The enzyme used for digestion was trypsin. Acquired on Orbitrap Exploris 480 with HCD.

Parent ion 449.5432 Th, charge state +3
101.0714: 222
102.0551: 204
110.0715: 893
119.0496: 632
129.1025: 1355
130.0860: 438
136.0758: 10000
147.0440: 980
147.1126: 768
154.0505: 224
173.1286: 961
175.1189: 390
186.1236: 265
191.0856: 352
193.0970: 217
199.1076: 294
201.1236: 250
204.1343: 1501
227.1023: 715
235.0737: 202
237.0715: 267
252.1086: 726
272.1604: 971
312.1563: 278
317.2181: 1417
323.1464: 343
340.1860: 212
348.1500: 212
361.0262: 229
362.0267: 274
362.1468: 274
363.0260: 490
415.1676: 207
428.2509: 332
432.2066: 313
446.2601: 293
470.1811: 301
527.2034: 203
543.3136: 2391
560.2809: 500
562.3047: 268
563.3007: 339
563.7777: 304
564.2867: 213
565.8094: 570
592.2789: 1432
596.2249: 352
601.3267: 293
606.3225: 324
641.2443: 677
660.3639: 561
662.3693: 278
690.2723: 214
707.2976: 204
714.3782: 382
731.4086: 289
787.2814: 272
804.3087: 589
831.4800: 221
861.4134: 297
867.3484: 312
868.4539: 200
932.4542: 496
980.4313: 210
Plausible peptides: {"YGGHAM[+15.9949]GNPELGK": "99%"}
Formula: C57H87N17O19S | Intensity explained: 69% | Bond coverage: 10 of 12
What each peak is: y1 at 147.1126, y2 at 204.1343, y3 at 317.2181, y4 at 446.2601, y5 at 543.3136, y5++ at 272.1604, y7 at 714.3782, y8 at 861.4134, y9 at 932.4542, y12++ at 592.2789, b4 at 415.1676, b7 at 690.2723, b8 at 804.3087, y1-H2O at 129.1025, y1-NH3 at 130.0860, y2-H2O at 186.1236, y4-H2O at 428.2509, y9-CH4SO at 868.4539, y12-CH4SO++ at 560.2809, b8-NH3 at 787.2814, a2 at 193.0970, PE-CO internal at 199.1076, PE internal at 227.1023, GGH internal at 252.1086, GGHA internal at 323.1464, PEL internal at 340.1860, immonium E at 102.0551, immonium H at 110.0715, immonium Y at 136.0758